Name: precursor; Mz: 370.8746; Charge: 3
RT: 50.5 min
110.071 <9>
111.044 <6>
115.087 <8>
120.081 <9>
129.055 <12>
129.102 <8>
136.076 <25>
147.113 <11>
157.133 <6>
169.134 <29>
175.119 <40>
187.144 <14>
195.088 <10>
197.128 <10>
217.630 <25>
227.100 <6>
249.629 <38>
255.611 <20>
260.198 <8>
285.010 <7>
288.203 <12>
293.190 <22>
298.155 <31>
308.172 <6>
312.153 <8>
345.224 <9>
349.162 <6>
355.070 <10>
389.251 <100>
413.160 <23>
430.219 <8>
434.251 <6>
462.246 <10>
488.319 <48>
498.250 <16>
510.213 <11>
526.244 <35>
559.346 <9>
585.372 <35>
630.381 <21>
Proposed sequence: AM[Oxidation]HGLPVTIR [confident]
Mods: oxidation on M2 | Formula: C48H83N15O13S | Theoretical neutral mass: 1109.6015 Da | Mass error: +0.4 ppm | Share of listed intensity explained: 58% | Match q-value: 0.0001 | Source protein: Pyruvate, phosphate dikinase (GQ588_03370, A0A857DGC1) | Taxon: Dehalobacter restrictus | Neutral mass: 1109.602 Da
Peak labels:
mz,ion
110.071,imm. H
169.134,internal PV-CO
175.119,y1
195.088,internal HG
197.128,internal PV
288.203,y2
293.190,y5^2+
308.172,internal HGL
312.153,b6^2+
349.162,b4-CH4SO
389.251,y3
413.160,b4
462.246,b5-CH4SO
488.319,y4
498.250,a5
526.244,b5
585.372,y5

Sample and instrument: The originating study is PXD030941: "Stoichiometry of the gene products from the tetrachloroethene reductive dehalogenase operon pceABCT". The sample is from Dehalobacter restrictus. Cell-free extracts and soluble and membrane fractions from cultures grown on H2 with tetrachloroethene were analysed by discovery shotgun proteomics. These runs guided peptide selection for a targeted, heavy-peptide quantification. Proteolytic enzyme: trypsin. The instrument was Orbitrap Exploris 480, and the fragmentation method was HCD.